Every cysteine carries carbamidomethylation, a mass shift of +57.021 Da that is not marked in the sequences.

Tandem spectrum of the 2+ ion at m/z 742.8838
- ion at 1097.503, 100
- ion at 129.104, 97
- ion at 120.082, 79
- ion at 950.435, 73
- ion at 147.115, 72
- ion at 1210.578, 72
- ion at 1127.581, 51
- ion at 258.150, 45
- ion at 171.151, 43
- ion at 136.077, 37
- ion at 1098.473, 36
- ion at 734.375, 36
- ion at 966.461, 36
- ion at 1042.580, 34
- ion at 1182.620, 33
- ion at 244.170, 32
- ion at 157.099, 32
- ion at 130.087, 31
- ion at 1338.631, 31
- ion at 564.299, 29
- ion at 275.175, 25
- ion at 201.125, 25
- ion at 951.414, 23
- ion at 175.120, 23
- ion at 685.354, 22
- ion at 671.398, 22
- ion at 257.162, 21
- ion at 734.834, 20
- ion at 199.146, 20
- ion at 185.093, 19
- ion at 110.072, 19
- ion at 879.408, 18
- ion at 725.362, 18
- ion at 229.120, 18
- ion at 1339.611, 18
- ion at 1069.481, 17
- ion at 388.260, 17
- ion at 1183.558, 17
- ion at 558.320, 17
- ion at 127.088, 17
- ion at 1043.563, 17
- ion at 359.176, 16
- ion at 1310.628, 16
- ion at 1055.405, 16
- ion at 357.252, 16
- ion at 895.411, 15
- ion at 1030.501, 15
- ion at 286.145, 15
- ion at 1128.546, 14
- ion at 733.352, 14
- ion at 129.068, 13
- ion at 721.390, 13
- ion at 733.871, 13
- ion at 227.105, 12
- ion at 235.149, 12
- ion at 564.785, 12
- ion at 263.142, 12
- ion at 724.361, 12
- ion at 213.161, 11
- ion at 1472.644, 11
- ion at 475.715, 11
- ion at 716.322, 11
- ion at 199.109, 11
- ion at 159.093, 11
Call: DSIRDEYAFLQK (99%)
Elemental formula: C66H101N17O22; Calculated mass: 1483.7307 Da; Explained intensity: 47%; Bond coverage: 7 of 11; Protein match: Dynamin-1-like protein (DNM1L, O00429); Neutral mass: 1483.753 Da; Stretches of unproven order: S2-E6
Peak labels:
imm(F): 120.082
y1-H2O: 129.104
y1-NH3: 130.087
imm(Y): 136.077
y1: 147.115
y2-H2O: 257.162
y2-NH3: 258.150
y2: 275.175
y3: 388.260
b8^2+: 475.715
y11^2+: 685.354
b6: 716.322
parent-H2O^2+: 733.871
parent-NH3^2+: 734.375
b7: 879.408
b8: 950.435
b9: 1097.503
b10: 1210.578
b11: 1338.631

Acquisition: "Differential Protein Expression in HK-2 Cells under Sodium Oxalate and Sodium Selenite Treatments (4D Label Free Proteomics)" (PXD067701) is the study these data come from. organism=Homo sapiens. Recorded for this sample: strain: HK-2; material: cells; treatment: sodium oxalate. The protease used was trypsin. The measurements used Q Exactive as the mass spectrometer and HCD for fragmentation.